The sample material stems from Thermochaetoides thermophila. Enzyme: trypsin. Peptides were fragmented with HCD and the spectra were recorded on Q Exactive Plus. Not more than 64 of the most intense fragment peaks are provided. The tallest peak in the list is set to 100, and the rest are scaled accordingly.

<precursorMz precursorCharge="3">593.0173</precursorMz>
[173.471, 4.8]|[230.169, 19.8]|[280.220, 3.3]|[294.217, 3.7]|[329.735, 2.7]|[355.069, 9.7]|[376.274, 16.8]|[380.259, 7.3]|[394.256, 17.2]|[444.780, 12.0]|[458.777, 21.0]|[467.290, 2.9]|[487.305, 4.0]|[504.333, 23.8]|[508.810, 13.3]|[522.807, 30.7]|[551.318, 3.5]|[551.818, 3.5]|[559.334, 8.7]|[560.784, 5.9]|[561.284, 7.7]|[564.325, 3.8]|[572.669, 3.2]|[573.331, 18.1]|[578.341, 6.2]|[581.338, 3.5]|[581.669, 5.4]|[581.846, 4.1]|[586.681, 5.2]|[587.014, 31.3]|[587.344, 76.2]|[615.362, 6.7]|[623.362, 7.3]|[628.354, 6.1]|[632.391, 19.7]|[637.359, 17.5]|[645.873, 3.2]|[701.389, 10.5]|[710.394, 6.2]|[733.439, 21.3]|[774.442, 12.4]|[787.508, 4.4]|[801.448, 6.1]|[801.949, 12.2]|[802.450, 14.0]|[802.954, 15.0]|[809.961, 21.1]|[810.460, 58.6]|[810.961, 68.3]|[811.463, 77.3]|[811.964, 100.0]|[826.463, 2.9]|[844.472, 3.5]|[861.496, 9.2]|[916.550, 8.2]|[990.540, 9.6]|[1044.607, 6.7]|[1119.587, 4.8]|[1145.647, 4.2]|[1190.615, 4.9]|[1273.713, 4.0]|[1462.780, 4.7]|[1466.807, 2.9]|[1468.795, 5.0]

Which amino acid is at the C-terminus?
The residue is lysine (K).

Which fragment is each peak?
y1 +K(tmt): 376.274
y2 +Q: 504.333
y3 +Q: 632.391
y4 +T: 733.439
y5 +Q: 861.496
y6 +E: 990.540
y7 +E: 1119.587
y8 +A: 1190.615
b1^2 +(tmt)-K(tmt): 294.217
b2^2 +A: 329.735
b3 +E: 787.508
b3^2: 394.256
b4 +E: 916.550
b4^2: 458.777
b5 +Q: 1044.607
b5^2: 522.807
b6 +T: 1145.647
b6^2: 573.331
b7 +Q: 1273.713
b7^2: 637.359
b8^2 +Q: 701.389
y2-NH3: 487.305
y3-NH3: 615.362
y5-NH3: 844.472
b6-H2O^2: 564.325
b7-H2O^2: 628.354
precursor-H2O^3: 587.014
precursor-NH3^3: 587.344
tag ion: 230.169

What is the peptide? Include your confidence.
(tmt)-K(tmt)AEEQTQQK(tmt)
Confidence in the match: confident, 99%

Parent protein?
Protein phosphatase 2C homolog 2 (CTHT_0050940, G0SD91, Chaetomium thermophilum), residues 427 to 435.

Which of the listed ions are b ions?
b1, b2, b3, b4, b5, b6, b7 and b8.